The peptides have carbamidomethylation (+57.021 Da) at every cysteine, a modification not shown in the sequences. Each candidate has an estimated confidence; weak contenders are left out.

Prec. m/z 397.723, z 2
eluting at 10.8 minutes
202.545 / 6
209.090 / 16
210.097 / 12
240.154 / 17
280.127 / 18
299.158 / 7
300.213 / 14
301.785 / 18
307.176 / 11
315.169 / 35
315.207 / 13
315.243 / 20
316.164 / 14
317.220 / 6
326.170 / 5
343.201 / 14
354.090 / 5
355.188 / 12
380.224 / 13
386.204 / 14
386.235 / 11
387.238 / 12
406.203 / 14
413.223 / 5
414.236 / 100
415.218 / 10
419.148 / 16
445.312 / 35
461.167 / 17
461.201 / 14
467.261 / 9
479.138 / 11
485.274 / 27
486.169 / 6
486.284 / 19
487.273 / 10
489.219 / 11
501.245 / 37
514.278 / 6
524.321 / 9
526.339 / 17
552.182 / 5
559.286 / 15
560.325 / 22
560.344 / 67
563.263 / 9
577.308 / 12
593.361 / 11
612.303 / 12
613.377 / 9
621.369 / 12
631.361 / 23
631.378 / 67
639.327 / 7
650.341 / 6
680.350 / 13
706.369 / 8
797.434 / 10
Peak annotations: int(ADK) 315.169, b(6)-NH3++ 316.164, y(3)+ 317.220, int(DKV) 343.201, int(ADKV) 414.236, y(4)+ 445.312, b(4)-NH3+ 461.201, b(5)-H2O+ 559.286, y(5)+ 560.344, b(5)+ 577.308, y(6)-H2O+ 613.377, y(6)+ 631.378
Proposed peptides: {"YADKVAK": "almost certain"}
Formula: C36H59N9O11
Theoretical neutral mass: 793.4334 Da
Matched intensity: 40%
Protein: 2-oxoacid ferredoxin oxidoreductase Vor (vor, A0A0H3CCR2)
Residues: 960-966
Taxon: Caulobacter vibrioides
Stretches of unproven order: A6-K7

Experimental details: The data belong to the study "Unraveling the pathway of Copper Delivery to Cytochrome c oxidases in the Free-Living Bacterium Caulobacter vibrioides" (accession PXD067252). Species sampled: Caulobacter vibrioides NA1000. Recorded for this sample: strain: NA1000; material: whole cells. Digestion: trypsin. Note that the instrument was timsTOF Pro.